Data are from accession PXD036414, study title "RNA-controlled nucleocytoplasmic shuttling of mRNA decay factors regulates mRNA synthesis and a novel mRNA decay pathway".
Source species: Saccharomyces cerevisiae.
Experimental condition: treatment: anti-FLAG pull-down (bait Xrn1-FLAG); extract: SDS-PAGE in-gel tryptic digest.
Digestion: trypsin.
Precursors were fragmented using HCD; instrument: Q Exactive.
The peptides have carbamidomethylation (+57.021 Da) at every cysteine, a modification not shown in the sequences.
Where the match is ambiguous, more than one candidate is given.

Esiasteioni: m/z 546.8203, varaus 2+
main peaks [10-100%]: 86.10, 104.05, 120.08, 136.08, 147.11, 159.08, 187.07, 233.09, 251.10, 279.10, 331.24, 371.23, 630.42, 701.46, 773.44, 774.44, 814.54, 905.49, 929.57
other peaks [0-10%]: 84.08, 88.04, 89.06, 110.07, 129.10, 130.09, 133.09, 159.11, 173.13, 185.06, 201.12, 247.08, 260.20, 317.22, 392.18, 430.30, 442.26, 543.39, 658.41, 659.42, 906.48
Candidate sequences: {"YDIASLVAIK": 0.99}
PTMs: none; Elemental formula: C51H85N11O15; Monoisotopic mass: 1091.6227 Da; Mass error: +3.1 ppm; Bonds covered: 9 of 9; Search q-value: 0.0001; Protein: Elongator complex protein 1 (IKI3, Q06706); Species: Saccharomyces cerevisiae
Fragment matches: 147.11 [y1], 260.20 [y2], 331.24 [y3], 430.30 [y4], 543.39 [y5], 630.42 [y6], 701.46 [y7], 814.54 [y8], 929.57 [y9], 279.10 [b2], 392.18 [b3], 129.10 [y1-18], 130.09 [y1-17], 251.10 [a2], 159.08 [AS internal], 173.13 [SL-28 internal], 201.12 [SL internal], 371.23 [ASLV internal], 84.08 [imm(K-17)], 86.10 [imm(L/I)], 88.04 [imm(D)], 136.08 [imm(Y)]